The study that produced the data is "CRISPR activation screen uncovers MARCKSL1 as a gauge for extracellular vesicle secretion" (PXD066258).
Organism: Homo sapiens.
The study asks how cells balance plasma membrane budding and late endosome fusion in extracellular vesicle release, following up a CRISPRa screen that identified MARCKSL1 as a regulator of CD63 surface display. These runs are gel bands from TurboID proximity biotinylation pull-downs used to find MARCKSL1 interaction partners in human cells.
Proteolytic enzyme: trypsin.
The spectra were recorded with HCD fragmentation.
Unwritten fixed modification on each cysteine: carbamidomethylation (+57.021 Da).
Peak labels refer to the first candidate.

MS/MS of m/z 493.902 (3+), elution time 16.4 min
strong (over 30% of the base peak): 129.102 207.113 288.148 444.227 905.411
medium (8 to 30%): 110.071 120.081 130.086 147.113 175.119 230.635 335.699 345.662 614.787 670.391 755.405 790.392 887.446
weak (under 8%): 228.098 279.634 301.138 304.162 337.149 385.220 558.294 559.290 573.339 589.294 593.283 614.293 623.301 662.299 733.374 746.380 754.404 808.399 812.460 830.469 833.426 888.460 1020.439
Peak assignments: {"F immonium": 120.081, "y1": 175.119, "a2": 207.113, "y3^2+": 230.635, "y4-17^2+": 279.634, "y4^2+": 288.148, "y2": 304.162, "y5-17^2+": 337.149, "y5^2+": 345.662, "internal RVE": 385.220, "y10-18^2+": 614.293, "y10-17^2+": 614.787, "y10^2+": 623.301, "b7": 790.392, "b8": 905.411, "b9": 1020.439}
Suggested sequence: SFGNRVEN[Deamidated]DRER 99%
Calculated monoisotopic mass: 1478.6862 Da | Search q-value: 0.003 | Source protein: SR-related and CTD-associated factor 4 (SCAF4, O95104) | Protein positions: 1004-1015